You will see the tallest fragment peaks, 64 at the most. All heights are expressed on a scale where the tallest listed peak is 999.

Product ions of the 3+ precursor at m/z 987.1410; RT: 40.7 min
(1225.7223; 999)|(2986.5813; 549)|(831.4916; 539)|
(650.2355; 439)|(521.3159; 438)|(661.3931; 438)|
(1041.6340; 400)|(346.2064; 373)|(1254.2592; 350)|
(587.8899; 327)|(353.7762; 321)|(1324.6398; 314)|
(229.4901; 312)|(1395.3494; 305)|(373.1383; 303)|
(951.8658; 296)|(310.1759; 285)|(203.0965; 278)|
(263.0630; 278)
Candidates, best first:
- SVLEDTDYGTFMMDEPSPIAVTTIAQK | 60%
Neutral mass: 2958.401 Da
Ion assignments: y3 346.2064, y6 661.3931, y8 831.4916, y10 1041.6340, y10++ 521.3159, y12 1225.7223

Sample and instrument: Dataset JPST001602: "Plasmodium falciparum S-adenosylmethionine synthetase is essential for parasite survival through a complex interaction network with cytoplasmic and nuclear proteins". Sample details: organism: Plasmodium falciparum; strain: NF54; extract: streptavidin pull-down of biotinylated proteins; method: nanoLC-MS/MS Orbitrap Exploris 480 DDA positive mode. enzyme=trypsin. Ion dissociation was performed by HCD.